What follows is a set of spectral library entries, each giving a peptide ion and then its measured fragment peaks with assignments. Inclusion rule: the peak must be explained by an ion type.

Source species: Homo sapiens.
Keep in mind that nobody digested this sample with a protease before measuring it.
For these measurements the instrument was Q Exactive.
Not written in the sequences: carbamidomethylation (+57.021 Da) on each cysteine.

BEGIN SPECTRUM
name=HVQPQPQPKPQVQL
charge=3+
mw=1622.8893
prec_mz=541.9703
m/z	relative abundance	annotation
101.070	190	immonium Q
110.072	125	immonium H
209.138	44	a2
226.119	689	internal QP
226.155	125	internal PK
228.135	34	internal VQ
231.628	46	b4 2+
237.134	158	b2
242.150	152	y2-H2O
243.134	101	y2-NH3
260.161	35	y2
325.189	56	internal VQP
347.183	540	b3-H2O
354.177	51	internal QPQ
365.193	540	b3
453.244	39	internal VQPQ
550.333	167	internal PKPQV
562.305	41	a5
584.342	76	y5
590.305	1000	b5
678.389	205	internal PKPQVQ
792.458	61	y7-NH3
809.485	351	y7
815.413	189	b7
1265.678	203	b11
END SPECTRUM
Posterior probability: 0.99